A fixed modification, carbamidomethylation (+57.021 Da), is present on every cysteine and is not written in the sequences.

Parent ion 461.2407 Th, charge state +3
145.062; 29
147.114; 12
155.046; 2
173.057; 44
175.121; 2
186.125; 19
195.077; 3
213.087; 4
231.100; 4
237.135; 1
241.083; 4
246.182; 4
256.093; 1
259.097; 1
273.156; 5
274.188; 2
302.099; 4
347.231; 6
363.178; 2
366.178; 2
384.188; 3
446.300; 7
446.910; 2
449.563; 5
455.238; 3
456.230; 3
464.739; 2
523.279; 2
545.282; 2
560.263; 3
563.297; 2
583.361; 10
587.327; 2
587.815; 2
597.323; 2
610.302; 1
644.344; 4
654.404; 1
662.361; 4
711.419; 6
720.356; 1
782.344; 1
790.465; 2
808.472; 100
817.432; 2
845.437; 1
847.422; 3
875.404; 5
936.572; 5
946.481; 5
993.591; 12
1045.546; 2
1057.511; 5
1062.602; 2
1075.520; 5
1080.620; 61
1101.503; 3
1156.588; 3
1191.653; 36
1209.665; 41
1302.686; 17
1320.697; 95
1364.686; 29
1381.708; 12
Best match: [Carbamyl]-EESGKPGAHVTVK (0.85) / something else (0.15)
Modifications: carbamylation on the N-terminus
Formula: C58H96N18O21
Monoisotopic mass: 1380.6997 Da
Intensity explained: 64%
Protein match: Heterogeneous nuclear ribonucleoproteins A2/B1 (HNRNPA2B1, P22626)
Position in protein: 100-112
Measured neutral mass: 1380.700 Da
Marked peaks:
145.062	a1
147.114	y1
173.057	b1
186.125	GK internal
237.135	HV internal
246.182	y2
273.156	SGK internal
302.099	b2
347.231	y3
363.178	PGAH internal
446.300	y4
455.238	prec-H2O+++
560.263	b11-NH3++
563.297	PGAHVT internal
583.361	y5
711.419	y7
782.344	b8-NH3
790.465	y8-H2O
808.472	y8
936.572	y9
993.591	y10
1062.602	y11-H2O
1080.620	y11
1191.653	y12-H2O
1209.665	y12
1381.708	prec

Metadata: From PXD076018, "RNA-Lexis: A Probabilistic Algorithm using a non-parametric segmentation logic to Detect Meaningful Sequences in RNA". This sample is of Homo sapiens origin. Digestion of the proteins employed trypsin. Instrument for these spectra: Orbitrap Exploris 480. Peaks come from MaxQuant's processed lists, in which most multiply charged fragments are given as 1+.